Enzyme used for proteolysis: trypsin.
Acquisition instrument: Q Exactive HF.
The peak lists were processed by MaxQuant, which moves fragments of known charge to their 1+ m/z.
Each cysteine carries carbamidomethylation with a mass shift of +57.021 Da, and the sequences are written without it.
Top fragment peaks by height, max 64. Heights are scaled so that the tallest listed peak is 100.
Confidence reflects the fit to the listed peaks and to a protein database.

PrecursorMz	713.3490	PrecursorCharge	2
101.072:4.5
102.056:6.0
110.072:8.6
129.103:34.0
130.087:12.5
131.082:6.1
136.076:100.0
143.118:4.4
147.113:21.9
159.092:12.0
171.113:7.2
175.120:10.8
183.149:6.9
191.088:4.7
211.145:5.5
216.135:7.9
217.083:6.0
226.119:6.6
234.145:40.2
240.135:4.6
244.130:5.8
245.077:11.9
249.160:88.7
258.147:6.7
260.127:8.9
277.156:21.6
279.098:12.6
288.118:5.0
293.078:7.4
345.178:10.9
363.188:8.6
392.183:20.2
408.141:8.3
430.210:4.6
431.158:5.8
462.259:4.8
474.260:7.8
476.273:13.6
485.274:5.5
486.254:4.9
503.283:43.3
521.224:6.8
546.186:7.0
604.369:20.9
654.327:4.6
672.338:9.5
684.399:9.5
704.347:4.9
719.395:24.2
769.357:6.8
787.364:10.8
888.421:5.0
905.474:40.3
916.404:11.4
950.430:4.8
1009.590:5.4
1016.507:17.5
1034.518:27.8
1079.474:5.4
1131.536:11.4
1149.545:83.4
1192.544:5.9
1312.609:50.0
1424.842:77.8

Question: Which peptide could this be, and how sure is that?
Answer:
1) LYDEWDKLESK, probability 0.99

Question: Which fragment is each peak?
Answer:
- immonium Y, 136.076
- a2, 249.160
- y9, 1149.545
- y10, 1312.609
- y7, 905.474
- y2, 234.145
- y1-H2O, 129.103
- y8, 1034.518
- y6, 719.395
- y1, 147.113
- b2, 277.156
- y5, 604.369
- b3, 392.183
- y8-H2O, 1016.507
- y4, 476.273
- internal YD, 279.098
- y1-NH3, 130.087
- immonium W, 159.092
- internal DE, 245.077
- y9-H2O, 1131.536
- y3-H2O, 345.178
- y3, 363.188
- internal YDE, 408.141
- y2-H2O, 216.135
- internal DEWD, 546.186
- b4, 521.224
- internal ES, 217.083
- immonium E, 102.056
- internal DEW, 431.158
- internal DK, 244.130
- internal DKLE, 486.254
- precursor-H2O++, 704.347
- b7, 950.430
- internal WDK, 430.210

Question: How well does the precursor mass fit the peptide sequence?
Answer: Taking 713.3485 as the calculated m/z, the error equals +0.8 ppm.